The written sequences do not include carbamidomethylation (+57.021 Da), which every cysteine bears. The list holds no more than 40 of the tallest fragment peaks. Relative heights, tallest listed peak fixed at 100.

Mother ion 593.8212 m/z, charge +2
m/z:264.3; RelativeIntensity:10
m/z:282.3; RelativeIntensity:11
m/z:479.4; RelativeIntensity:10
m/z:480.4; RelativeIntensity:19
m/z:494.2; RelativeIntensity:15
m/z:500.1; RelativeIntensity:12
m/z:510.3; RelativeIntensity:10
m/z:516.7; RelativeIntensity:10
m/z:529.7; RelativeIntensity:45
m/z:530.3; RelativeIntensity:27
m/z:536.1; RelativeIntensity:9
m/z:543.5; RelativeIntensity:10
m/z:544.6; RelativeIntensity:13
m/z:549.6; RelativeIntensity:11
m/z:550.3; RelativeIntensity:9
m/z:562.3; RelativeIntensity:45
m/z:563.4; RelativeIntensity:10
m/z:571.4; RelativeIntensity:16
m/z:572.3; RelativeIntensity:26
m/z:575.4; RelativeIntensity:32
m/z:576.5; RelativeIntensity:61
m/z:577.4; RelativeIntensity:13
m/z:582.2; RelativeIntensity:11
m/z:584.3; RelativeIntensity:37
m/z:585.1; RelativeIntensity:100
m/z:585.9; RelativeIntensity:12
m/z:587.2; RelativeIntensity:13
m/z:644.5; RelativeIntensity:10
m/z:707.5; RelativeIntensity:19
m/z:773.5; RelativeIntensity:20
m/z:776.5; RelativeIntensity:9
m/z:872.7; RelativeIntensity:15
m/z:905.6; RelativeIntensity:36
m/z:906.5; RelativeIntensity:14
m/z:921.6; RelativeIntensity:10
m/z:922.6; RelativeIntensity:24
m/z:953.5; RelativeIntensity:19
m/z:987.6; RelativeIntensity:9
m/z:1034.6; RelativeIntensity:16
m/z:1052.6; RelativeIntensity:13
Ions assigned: 282.3: y_2+ +EK[+6.0201], 510.3: y_4+ +VE, 644.5: y_5+ +K[+6.0201], 773.5: y_6+ +E, 872.7: y_7+ +V, 987.6: y_8+ +D, 529.7: y_9++ +A, 543.5: b_6+, 776.5: b_8+ +K[+6.0201]V, 905.6: b_9+ +E, 1034.6: b_10+ +E, 264.3: y_2-H2O+, 585.1: prec-H2O++, 906.5: b_9+ 13C
Assignment: GAADVEK[+6.0201]VEEK[+6.0201] 99%
Modified residues: a heavy SILAC label on K7 and a heavy SILAC label on K11 | Formula: C37[13C]12H83N13O20 | Share of listed intensity explained: 39% | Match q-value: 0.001 | Protein: Chromodomain-helicase-DNA-binding protein 4 (CHD4, Q14839) | Protein's organism: Homo sapiens | Order not fixed by the main ion series: G1-A2

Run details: Sample origin: Homo sapiens. Insertional ChIP (iChIP) was used to identify proteins binding to the p16INK4A gene in the human colon cancer cell line HCT116. A LexA-binding element was knocked into the p16INK4A promoter, a 3xFLAG-tagged LexA DNA-binding domain was expressed, and heavy and light SILAC-labelled cells were mixed, immunoprecipitated with anti-FLAG and analysed by LC-MS/MS. Sample details: strain: HCT116; material: cells; treatment: anti-FLAG immunoprecipitation (iChIP of p16INK4A locus). Protein cleavage by trypsin. Setup: LTQ Orbitrap Velos, CID. Fragments were measured at unit resolution, so match them within 0.5 m/z.